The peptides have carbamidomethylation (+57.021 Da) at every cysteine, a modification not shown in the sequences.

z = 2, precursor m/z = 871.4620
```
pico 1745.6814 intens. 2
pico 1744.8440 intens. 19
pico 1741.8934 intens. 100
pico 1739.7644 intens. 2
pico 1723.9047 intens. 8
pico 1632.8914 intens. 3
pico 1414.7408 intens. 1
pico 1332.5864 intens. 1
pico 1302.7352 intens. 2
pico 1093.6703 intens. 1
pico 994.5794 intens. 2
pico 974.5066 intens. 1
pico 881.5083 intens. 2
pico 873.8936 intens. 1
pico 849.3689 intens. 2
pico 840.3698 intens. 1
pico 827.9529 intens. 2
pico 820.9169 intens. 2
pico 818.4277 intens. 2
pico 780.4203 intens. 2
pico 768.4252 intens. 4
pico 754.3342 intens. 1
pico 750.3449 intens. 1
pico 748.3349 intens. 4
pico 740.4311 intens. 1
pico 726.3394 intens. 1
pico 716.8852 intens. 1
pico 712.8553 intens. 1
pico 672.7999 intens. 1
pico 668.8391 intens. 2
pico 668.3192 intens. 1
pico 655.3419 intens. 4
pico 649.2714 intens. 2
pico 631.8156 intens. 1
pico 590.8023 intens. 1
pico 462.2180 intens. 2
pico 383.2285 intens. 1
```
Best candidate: SPQQK(hib)LIIVEGCQR, 40%
Fragment ions: [(655.34, "b5"), (748.33, "y6"), (768.43, "b6"), (994.58, "b8"), (649.27, "y5"), (881.51, "b7"), (827.95, "y13^2"), (740.43, "a6"), (974.51, "y8"), (1093.67, "b9")]

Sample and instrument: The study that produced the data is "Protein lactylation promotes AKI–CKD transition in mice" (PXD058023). Organism: Mus musculus. Recorded for this sample: material: kidney. Enzymatic digestion was performed using trypsin. The mass spectrometer used for acquisition was timsTOF Pro. The software merged each recognised isotope cluster into one peak at charge 1.